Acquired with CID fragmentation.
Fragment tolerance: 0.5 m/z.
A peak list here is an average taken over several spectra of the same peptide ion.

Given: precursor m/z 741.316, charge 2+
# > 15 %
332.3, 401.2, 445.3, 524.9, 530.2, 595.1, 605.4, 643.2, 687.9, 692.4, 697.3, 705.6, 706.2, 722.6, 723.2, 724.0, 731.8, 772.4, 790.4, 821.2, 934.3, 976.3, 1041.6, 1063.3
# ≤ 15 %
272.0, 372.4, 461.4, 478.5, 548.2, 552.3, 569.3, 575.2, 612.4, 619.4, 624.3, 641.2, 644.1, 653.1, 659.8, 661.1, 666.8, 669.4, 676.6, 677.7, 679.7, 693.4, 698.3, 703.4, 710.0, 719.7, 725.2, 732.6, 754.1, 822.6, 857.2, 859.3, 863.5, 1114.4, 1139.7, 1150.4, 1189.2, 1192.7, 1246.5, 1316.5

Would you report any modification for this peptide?
Yes, the peptide bears carbamidomethylation on C2 and carbamidomethylation on C8.

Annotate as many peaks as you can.
* 332.3 = y4
* 445.3 = y5
* 605.4 = y6
* 692.4 = y7
* 821.2 = y8
* 934.3 = y9
* 1063.3 = y10
* 1192.7 = y11
* 548.2 = b4
* 661.1 = b5
* 790.4 = b6
* 1150.4 = b9
* 272.0 = b2-H2O
* 401.2 = b3-H2O
* 530.2 = b4-H2O
* 643.2 = b5-H2O
* 772.4 = b6-H2O
* 859.3 = b7-H2O
* 1246.5 = b11-H2O
* 644.1 = b5-H2O isotope
* 693.4 = y7 isotope

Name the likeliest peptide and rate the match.
1) EC(cam)EELESC(cam)IGGAK (99%)

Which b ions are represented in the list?
b4, b5, b6 and b9.